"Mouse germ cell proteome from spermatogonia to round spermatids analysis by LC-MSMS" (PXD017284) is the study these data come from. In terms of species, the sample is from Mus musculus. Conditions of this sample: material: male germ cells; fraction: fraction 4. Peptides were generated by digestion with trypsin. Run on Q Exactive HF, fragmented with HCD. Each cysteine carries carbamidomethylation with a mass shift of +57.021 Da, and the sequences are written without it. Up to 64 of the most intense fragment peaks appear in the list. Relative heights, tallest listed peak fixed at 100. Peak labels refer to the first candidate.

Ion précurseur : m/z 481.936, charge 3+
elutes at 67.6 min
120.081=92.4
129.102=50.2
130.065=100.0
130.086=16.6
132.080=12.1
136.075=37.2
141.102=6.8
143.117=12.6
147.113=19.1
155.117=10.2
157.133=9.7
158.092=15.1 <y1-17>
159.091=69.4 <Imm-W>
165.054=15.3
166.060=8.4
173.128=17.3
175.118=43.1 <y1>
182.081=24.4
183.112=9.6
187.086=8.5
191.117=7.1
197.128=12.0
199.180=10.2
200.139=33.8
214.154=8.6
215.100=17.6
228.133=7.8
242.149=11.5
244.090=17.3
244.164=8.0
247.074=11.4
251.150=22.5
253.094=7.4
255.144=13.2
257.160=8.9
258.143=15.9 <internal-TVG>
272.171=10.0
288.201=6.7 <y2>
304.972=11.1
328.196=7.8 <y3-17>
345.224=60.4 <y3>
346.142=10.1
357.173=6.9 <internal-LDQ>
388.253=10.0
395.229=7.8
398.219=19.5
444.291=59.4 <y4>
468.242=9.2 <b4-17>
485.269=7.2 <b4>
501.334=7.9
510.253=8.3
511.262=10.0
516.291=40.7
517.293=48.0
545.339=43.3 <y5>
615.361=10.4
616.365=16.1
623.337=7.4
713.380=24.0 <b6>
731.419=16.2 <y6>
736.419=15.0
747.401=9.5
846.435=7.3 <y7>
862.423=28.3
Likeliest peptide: KLDQLDWTVGLR, probability 0.99
Theoretical neutral mass: 1442.7882 Da
Share of listed intensity explained: 30%
Cleavages seen: 8 of 11
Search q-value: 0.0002
From protein: Gem (Nuclear organelle) associated protein 4 (Gemin4, Q6P6L6)
Position in protein: 762-773
Taxon: Mus musculus
Neutral mass: 1442.786 Da
Order not shown by the fragments: K1-Q4